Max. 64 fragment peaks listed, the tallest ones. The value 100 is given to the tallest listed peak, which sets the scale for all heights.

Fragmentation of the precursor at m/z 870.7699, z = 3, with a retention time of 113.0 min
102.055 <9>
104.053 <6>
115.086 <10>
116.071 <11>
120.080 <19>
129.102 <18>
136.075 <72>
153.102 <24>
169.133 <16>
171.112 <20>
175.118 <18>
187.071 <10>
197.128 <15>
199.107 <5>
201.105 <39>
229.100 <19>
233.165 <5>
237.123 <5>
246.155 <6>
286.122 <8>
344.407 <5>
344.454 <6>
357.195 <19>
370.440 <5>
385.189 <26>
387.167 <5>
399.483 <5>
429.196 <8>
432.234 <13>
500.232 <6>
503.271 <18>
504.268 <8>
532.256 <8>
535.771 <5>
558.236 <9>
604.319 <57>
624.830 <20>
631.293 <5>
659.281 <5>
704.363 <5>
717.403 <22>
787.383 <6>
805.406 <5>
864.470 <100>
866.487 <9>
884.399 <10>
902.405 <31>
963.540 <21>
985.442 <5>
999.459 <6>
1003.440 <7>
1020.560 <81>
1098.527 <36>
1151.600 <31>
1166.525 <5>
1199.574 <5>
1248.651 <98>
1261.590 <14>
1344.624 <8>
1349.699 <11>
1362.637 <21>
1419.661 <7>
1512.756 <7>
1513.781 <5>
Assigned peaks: 175.118 = y_1 | 246.155 = y_2 | 432.234 = y_3 | 503.271 = y_4 | 604.319 = y_5 | 717.403 = y_6 | 864.470 = y_7 | 963.540 = y_8 | 1020.560 = y_9 | 1151.600 = y_10 | 1248.651 = y_11 | 624.830 = y_11++ | 1349.699 = y_12 | 1512.756 = y_13 | 171.112 = b_2 | 429.196 = b_4 | 558.236 = b_5 | 659.281 = b_6 | 787.383 = b_7 | 902.405 = b_8 | 999.459 = b_9 | 500.232 = b_9++ | 1098.527 = b_10 | 1261.590 = b_11 | 631.293 = b_11++ | 1362.637 = b_12 | 153.102 = b_2-H2O | 385.189 = b_7-H2O++ | 884.399 = b_8-H2O | 1344.624 = b_12-H2O | 169.133 = PV-CO internal | 187.071 = GE internal | 197.128 = PV internal | 199.107 = TP internal | 201.105 = PM-CO internal | 229.100 = PM internal | 286.122 = PMG internal | 387.167 = TPMG internal | 532.256 = PMGVF internal | 102.055 = immonium E | 104.053 = immonium M | 120.080 = immonium F | 136.075 = immonium Y
What it could be:
1) LGEEETKDPVYTPMGVFITAWAR [0.99]
Modifications: none
Elemental formula: C119H180N28O36S
Calculated monoisotopic mass: 2609.2836 Da
Backbone bonds with an ion: 20 of 22
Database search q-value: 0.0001
Source protein: DNA polymerase (2, P03680)
Residues: 416-438

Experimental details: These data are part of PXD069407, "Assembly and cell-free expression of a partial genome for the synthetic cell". Recorded for this sample: material: cell-free expression reaction (PURE system); time: 16 h at 37 °C; extract: tryptic digest. Protease: trypsin. Instrument used: Q Exactive.